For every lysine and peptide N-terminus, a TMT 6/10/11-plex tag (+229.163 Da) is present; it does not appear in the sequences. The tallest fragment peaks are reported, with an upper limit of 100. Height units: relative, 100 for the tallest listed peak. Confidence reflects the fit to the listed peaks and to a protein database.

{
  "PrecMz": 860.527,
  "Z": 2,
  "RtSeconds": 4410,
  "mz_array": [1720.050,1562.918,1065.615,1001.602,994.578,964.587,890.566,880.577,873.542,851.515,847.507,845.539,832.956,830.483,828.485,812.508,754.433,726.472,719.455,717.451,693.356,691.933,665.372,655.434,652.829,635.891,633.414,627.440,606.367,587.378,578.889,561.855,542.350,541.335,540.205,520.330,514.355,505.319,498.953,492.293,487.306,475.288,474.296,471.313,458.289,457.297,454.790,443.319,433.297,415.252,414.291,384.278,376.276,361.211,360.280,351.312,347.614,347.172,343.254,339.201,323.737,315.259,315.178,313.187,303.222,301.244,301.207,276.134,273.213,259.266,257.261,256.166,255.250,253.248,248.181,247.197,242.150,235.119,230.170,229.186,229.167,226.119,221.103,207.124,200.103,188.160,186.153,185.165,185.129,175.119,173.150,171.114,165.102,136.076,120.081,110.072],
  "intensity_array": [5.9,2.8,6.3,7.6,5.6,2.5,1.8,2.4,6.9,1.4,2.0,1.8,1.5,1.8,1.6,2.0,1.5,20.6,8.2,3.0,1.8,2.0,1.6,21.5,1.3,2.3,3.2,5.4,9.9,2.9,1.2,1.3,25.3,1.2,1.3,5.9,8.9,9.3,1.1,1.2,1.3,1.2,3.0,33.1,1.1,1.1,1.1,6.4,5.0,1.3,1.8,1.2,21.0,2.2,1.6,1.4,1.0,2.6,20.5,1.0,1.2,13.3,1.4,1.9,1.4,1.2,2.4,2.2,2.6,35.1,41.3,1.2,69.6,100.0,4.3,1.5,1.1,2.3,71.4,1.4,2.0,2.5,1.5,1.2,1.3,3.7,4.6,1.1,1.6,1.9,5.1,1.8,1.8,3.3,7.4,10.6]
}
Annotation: 230.170 -> cleaved tag; 471.313 -> b2; 542.350 -> b3; 655.434 -> b4; 376.276 -> y1; 726.472 -> b5; 343.254 -> b1; 315.259 -> a1; 606.367 -> y3; 505.319 -> y2; 514.355 -> a3; 719.455 -> y4; 1001.602 -> b7; 120.081 -> F immonium; 873.542 -> b6; 443.319 -> a2; 1065.615 -> y7; 1720.050 -> p; 994.578 -> y6; 627.440 -> a4; 347.172 -> int(AFQ); 847.507 -> y5; 313.187 -> int(QAL); 830.483 -> y5-NH3; 851.515 -> p-H2O++; 487.306 -> y2-H2O; 415.252 -> y5-H2O++; 256.166 -> int(ALA)
Possible identities: {"LQALAFQLTEK": 0.99}
Calculated monoisotopic mass: 1719.0337 Da
Explained intensity: 46%
Bond coverage: 10 of 10
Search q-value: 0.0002
Neutral mass: 1719.039 Da

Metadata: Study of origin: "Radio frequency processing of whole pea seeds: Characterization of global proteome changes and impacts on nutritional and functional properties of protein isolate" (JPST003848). Sample: Lathyrus oleraceus subsp. oleraceus. Experimental condition: material: seed protein isolate. The peptides come from proteins digested with trypsin. The measurements were made on Q Exactive.